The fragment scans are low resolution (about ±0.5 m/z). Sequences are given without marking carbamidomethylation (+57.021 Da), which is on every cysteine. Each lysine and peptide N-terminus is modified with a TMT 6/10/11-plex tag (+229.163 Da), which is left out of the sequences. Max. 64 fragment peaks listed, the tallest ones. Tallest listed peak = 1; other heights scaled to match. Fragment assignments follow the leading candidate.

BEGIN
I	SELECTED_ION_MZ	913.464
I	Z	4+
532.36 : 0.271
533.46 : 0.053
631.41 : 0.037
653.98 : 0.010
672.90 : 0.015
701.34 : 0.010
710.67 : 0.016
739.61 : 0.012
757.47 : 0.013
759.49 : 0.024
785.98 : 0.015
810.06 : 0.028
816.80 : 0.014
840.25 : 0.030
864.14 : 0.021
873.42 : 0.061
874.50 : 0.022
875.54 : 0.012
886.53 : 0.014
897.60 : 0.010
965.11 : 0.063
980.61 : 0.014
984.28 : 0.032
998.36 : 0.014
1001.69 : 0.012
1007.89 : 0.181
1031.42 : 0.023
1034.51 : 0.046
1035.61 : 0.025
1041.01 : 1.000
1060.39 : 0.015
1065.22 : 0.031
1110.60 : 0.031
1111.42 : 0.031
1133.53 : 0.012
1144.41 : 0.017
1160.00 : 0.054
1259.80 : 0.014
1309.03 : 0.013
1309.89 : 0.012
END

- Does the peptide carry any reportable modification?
  No, none to report.

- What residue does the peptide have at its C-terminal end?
  R, arginine.

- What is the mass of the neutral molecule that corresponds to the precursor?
  Computed: 3649.827 Da. Method: (m/z − 1.00728) × 4.

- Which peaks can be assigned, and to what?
  532.36	y4
533.46	y4 13C
631.41	y5
759.49	y7
1007.89	b23+++
1034.51	y9
1035.61	y9 13C
1041.01	b24+++
1065.22	b14++

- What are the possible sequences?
  1. MHLPGEETYWQKGISACAVCDGAVPIFR 99%

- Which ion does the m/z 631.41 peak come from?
  m/z 631.41 is identified as y5, representing the last 5 residues (VPIFR), charge 1+.

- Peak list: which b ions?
  b14, b23 and b24.

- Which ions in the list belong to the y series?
  y4, y5, y7 and y9.